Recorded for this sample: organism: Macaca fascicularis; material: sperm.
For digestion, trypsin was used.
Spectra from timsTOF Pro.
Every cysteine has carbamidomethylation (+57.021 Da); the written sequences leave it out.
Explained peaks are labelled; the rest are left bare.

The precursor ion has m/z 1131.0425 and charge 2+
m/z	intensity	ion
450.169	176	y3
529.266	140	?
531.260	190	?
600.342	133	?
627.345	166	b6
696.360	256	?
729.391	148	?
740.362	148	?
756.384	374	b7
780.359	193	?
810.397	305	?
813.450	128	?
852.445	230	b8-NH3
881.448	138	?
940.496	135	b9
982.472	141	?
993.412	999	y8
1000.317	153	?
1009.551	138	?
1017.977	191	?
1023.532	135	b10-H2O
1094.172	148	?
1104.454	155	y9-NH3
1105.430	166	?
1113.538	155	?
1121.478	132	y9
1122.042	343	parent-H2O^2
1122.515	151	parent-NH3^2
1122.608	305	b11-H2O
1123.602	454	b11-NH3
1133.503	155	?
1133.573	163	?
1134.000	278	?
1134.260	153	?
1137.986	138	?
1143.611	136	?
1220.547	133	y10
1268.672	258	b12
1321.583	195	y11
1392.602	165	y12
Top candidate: LNATNIELATVQPGQNFHM[Oxidation]F (likely, 80%) or LNATNIELATVQP[Oxidation]GQNFHMF (unlikely, 5%)
Localization is not certain.
Neutral mass: 2260.070 Da